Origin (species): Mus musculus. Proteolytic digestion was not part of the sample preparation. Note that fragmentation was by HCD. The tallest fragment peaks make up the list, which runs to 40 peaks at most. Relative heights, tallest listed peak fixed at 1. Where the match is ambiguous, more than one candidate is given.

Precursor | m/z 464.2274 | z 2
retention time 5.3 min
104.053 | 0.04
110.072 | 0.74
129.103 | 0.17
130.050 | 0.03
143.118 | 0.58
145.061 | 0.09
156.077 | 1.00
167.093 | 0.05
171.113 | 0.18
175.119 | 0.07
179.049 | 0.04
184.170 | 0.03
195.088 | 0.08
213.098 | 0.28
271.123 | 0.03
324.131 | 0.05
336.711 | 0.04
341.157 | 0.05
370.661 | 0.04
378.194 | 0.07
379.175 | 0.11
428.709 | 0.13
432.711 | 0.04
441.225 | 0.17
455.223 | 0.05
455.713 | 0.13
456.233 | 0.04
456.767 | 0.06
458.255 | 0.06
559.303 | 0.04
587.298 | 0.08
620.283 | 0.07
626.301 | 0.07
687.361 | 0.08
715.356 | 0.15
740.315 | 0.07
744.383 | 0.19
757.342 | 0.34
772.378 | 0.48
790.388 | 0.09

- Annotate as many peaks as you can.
  y1 +H at 156.077, y2 +G at 213.098, y3 +Q at 341.157, y5 +RE at 626.301, y6 +M at 757.342, y6++ at 379.175, y7++ +V at 428.709, b2 +AV at 171.113, b4 +MR at 458.255, b5 +E at 587.298, b6 +Q at 715.356, b7 +G at 772.378, y2-H2O at 195.088, y3-NH3 at 324.131, y6-NH3 at 740.315, y6-NH3++ at 370.661, b4-NH3 at 441.225, a2 at 143.118, a5 at 559.303, a6 at 687.361, a7 at 744.383, precursor-H2O++ at 455.223, precursor-NH3++ at 455.713, immonium M at 104.053, immonium H at 110.072

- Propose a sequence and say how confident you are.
    AVMREQGH, probability 0.99

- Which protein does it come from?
  Cytochrome P450 2D11 (Cyp2d11, P24457), residues 497 to 504; the same sequence is also encoded elsewhere (other genes: 1).

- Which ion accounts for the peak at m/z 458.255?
  m/z 458.255 is assigned as b4, that is, the first 4 residues (AVMR), charge 1+.

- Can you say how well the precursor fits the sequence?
  We calculate m/z 464.2269, so the error is +1.1 ppm.

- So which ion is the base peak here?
  m/z 156.077 is due to y1, that is, the last residue (H), charge 1+.